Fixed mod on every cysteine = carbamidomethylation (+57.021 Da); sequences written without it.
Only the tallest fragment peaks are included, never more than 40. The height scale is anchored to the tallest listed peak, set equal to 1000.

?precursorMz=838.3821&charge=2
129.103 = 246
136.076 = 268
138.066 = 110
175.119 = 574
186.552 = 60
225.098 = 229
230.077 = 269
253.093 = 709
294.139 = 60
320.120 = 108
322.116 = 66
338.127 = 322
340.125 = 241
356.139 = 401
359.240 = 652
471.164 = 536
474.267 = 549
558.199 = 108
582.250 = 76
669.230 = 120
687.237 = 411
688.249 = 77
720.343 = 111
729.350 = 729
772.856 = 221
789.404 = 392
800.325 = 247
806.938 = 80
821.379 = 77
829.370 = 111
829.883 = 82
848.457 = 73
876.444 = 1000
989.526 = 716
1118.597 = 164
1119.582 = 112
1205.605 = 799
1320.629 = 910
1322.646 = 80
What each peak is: 175.119: y1; 225.098: int. SH; 253.093: int. HD; 322.116: int. SHD-H2O; 338.127: b3-H2O; 340.125: int. SHD; 356.139: b3; 359.240: y3; 471.164: b4; 474.267: y4; 558.199: b5; 669.230: b6-H2O; 687.237: b6; 720.343: y13-H2O++; 729.350: y13++; 772.856: y14++; 789.404: y7; 800.325: b7; 829.370: prec-H2O++; 876.444: y8; 989.526: y9; 1205.605: y11; 1320.629: y12
Likeliest peptide: MSHDSEISSIDDAIR
Estimated probability: 0.99
Monoisotopic mass: 1674.7519 Da | Bond coverage: 11 of 14 | Measured neutral mass: 1674.750 Da | Order taken from the database: S9-D11, A13-I14

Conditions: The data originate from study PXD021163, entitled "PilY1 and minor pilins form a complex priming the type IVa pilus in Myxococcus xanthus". Taxon: Myxococcus xanthus DK 1622. Sample conditions: strain: DK1622 derivative. The protein sample was treated with trypsin for digestion. Measurements were performed with Q Exactive as the instrument.